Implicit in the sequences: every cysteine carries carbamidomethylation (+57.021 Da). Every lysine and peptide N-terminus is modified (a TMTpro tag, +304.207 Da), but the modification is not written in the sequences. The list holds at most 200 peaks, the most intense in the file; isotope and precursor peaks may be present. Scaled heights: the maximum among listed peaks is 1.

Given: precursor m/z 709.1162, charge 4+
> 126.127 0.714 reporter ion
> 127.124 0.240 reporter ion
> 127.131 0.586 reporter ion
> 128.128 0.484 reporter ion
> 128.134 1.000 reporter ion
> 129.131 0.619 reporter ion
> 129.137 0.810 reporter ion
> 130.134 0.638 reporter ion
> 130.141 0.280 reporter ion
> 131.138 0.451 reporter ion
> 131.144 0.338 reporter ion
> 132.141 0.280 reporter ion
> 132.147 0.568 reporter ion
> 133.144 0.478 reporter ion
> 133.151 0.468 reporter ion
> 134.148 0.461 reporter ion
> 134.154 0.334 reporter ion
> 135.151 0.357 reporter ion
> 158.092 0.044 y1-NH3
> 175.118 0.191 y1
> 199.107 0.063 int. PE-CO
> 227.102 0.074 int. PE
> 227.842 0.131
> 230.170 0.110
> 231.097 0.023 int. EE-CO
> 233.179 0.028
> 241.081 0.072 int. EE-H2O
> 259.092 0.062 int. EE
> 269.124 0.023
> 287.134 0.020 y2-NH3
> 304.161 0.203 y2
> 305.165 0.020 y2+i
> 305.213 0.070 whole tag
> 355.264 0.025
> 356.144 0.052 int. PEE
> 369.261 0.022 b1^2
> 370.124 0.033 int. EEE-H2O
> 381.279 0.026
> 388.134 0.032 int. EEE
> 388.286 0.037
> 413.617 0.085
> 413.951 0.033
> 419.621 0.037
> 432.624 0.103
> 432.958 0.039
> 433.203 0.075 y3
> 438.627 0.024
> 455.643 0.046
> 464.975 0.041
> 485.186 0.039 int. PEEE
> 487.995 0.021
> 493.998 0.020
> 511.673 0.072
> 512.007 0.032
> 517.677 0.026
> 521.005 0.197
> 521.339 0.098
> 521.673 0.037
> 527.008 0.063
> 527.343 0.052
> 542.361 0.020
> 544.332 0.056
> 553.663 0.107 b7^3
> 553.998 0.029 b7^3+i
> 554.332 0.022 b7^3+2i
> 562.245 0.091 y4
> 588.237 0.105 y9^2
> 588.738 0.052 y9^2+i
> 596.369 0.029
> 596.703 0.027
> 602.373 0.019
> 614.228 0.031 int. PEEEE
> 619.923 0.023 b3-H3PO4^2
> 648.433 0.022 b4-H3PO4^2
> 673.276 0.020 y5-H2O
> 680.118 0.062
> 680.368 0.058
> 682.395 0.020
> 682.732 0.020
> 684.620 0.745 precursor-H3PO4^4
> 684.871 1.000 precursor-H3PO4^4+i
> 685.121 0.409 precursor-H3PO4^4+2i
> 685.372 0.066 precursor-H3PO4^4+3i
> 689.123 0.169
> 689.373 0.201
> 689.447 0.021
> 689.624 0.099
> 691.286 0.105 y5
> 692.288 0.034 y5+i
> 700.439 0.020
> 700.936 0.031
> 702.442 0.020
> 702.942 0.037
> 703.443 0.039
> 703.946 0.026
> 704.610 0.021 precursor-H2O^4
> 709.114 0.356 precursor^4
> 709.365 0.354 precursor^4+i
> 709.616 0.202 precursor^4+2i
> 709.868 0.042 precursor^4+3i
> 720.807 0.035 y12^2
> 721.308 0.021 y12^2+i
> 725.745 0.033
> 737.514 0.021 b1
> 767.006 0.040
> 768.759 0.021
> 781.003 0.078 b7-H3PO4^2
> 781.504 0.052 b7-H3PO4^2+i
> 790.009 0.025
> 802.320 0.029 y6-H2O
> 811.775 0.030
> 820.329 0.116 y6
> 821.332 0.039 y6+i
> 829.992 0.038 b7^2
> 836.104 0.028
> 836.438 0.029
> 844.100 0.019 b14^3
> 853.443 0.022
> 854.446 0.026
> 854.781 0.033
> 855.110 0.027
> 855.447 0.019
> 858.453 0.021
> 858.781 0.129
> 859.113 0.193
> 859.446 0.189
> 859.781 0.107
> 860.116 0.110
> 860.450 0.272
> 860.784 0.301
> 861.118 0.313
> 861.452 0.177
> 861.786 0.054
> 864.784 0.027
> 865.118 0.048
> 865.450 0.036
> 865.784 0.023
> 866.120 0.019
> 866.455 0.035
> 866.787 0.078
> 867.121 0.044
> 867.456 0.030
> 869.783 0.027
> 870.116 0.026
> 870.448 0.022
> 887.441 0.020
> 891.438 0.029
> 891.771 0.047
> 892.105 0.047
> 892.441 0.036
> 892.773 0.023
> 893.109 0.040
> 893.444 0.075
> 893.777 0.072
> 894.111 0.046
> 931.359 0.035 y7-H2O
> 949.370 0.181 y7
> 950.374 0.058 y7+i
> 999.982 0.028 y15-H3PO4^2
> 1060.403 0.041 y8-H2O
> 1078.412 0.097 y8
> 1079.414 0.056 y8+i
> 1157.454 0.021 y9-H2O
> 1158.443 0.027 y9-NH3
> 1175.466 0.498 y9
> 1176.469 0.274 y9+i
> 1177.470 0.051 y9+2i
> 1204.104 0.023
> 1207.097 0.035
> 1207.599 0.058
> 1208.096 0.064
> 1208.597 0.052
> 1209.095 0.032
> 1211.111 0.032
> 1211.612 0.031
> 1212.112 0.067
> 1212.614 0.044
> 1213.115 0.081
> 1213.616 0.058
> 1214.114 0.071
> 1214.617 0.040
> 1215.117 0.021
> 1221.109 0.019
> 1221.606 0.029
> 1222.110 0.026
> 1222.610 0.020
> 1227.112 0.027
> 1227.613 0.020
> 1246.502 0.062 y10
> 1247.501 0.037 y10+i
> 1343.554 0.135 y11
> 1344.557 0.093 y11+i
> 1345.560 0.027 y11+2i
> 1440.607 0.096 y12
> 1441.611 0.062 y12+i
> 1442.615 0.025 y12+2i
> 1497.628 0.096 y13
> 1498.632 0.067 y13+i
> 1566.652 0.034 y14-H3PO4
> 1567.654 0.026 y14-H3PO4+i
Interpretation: KKS[+79.9663]GPPAPEEEEEEER (0.99)
Mods: phosphorylation on S3
Chemical formula: C100[13C]21H197N24[15N]6O44P
Theoretical neutral mass: 2832.4364 Da
Backbone bonds with an ion: 14 of 15
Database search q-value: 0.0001
Protein: Sister chromatid cohesion protein PDS5 homolog B (PDS5B, Q9NTI5)
Residues: 1317-1332
Observed mass: 2832.436 Da
Residues whose order the peaks leave open: K2-S3

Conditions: Organism(s): Homo sapiens. Sample details: method: TMTpro 18-plex, Orbitrap HCD MS2. Protease: trypsin. Fragmented by HCD.